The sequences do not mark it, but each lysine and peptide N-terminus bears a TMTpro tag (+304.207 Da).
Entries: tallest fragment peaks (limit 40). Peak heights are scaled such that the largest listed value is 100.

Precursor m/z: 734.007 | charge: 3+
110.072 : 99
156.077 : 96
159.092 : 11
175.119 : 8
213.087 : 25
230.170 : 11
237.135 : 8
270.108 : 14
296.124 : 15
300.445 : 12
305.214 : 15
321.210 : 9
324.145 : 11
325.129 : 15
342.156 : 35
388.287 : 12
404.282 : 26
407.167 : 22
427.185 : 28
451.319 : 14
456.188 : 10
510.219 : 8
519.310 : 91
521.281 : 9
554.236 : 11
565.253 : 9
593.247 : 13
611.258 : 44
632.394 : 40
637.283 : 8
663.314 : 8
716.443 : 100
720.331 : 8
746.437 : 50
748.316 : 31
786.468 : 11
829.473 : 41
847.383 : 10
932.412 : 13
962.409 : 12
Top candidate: VDINT(+79.97)PDVDVHGPDWH
Assignment confidence: 99%
Elemental formula: C88[13C]7H140N23[15N]2O33P
Calculated mass: 2198.9959 Da
Intensity explained: 75%
Bond coverage: 12 of 15
Source protein: Neuroblast differentiation-associated protein AHNAK (AHNAK, Q09666)
Observed mass: 2198.999 Da
Residues the ladder does not order: P6-V8, P13-D14
Peak identities: 110.072 (Imm-H), 156.077 (y1), 159.092 (Imm-W), 213.087 (int(PD)), 237.135 (int(VH)), 270.108 (int(GPD)), 305.214 (intact tag), 324.145 (y2-H2O), 342.156 (y2), 404.282 (b1), 407.167 (int(HGPD)), 427.185 (int(PDVD)), 456.188 (int(GPDW)), 519.310 (b2), 554.236 (y4), 593.247 (y5-H2O), 611.258 (y5), 632.394 (b3), 637.283 (y11++), 663.314 (int(PDVDVH)), 746.437 (b4), 748.316 (y6), 829.473 (b5-H3PO4), 847.383 (y7), 962.409 (y8)

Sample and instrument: The sample analysed here came from Homo sapiens. The sample: material: left ventricular myocardium. Peptides were generated by digestion with trypsin. Which instrument? Q Exactive HF-X. Where isotope peaks gave a fragment's charge, it was converted to its singly charged m/z.